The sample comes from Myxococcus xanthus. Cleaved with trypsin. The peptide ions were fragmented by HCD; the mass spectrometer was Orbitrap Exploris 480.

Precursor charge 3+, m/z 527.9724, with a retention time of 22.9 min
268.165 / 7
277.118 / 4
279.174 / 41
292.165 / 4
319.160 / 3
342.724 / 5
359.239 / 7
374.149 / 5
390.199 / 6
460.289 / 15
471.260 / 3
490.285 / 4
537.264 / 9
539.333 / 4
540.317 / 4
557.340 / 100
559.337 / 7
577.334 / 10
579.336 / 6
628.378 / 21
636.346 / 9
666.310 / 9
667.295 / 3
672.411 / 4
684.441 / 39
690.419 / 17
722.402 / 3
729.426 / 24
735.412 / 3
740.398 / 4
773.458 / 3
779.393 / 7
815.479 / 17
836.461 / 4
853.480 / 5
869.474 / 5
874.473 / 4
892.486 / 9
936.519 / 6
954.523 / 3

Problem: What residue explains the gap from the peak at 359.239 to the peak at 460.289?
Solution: The two peaks differ by 101.050; this matches threonine (T), residue mass 101.048.

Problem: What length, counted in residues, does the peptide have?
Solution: Length: 14 residues.

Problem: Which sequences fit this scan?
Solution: YKATILYTAPTAIR (very strong, 99%)

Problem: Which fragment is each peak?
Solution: y5++ (279.174), b2 (292.165), y3 (359.239), y4 (460.289), y5-H2O (539.333), y5-NH3 (540.317), y5 (557.340), b5 (577.334), y6 (628.378), b6-H2O (672.411), b6 (690.419), y7 (729.426), b7-NH3 (836.461), b7 (853.480), y8-H2O (874.473), y8 (892.486), b8-H2O (936.519), b8 (954.523)
Likely also present: EFLEFADGK, charge 2, m/z 528.26; its peaks: b2 (277.118), y3 (319.160), b3 (390.199), y5 (537.264), b5 (666.310), y7 (779.393)